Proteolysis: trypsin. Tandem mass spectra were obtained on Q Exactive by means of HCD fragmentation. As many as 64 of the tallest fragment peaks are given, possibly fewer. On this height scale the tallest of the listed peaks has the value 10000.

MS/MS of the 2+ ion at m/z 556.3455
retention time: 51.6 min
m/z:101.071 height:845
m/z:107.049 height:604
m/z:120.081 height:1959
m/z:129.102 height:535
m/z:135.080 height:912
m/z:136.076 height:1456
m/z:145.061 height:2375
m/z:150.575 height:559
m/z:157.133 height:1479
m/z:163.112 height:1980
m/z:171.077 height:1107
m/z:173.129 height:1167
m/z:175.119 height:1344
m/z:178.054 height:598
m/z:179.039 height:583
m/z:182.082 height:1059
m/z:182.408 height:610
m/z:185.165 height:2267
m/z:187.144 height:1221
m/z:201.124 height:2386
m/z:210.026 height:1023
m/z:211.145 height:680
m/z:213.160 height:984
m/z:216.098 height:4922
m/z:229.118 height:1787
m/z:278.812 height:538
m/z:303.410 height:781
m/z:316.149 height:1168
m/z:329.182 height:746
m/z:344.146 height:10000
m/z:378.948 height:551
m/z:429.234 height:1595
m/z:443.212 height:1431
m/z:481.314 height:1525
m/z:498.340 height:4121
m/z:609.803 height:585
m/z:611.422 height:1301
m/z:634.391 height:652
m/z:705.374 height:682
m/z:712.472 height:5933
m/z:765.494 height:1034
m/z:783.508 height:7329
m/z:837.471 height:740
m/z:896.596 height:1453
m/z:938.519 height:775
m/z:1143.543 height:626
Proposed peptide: SGALATLPLIR - very high, 99%
Modified residues: none | Precursor error: +0.3 ppm | Bond coverage: 7 of 10
Fragment annotation: 145.061 b2, 175.119 y1, 211.145 internal-LP, 216.098 b3, 329.182 b4, 481.314 y4-NH3, 498.340 y4, 611.422 y5, 712.472 y6, 765.494 y7-H2O, 783.508 y7, 896.596 y8